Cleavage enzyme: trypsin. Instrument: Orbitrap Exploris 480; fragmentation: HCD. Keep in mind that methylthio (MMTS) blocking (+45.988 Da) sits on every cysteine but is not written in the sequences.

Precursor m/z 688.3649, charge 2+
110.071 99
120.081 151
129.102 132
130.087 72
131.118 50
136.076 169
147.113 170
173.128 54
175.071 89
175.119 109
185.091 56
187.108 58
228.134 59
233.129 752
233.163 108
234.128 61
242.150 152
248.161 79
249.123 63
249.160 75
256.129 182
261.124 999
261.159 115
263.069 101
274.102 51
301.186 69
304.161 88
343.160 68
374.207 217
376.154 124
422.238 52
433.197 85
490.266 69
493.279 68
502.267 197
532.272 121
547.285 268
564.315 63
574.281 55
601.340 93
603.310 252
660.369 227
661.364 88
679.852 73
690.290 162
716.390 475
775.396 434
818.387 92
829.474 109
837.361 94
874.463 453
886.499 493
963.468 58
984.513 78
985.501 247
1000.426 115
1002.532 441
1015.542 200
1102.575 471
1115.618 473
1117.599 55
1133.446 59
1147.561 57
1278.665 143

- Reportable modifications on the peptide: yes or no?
  No reportable modification.

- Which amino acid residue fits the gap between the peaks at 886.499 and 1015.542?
  gap=129.043; residue=glutamate (E); residue mass=129.043

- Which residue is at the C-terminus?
  R, that is, arginine.

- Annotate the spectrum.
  {"y(1)": 175.119, "y(2)": 304.161, "y(4)": 532.272, "y(5)": 603.310, "y(6)": 716.390, "y(7)": 829.474, "y(8)": 886.499, "y(9)": 1015.542, "y(10)": 1102.575, "b(2)": 175.071, "b(3)-H2O": 256.129, "b(4)-H2O": 343.160, "SEG internal": 274.102}

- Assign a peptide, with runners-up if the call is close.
  SSVSEGILAVEER (probable)
Probable second peptide in the scan: PYIQVDIGGGQTK/2 at m/z 688.36, with y(1) 147.113, y(2) 248.161, b(2) 261.124, b(3) 374.207, b(4) 502.267, y(6) 547.285, y(7) 660.369, y(8) 775.396, y(9) 874.463, y(12) 1278.665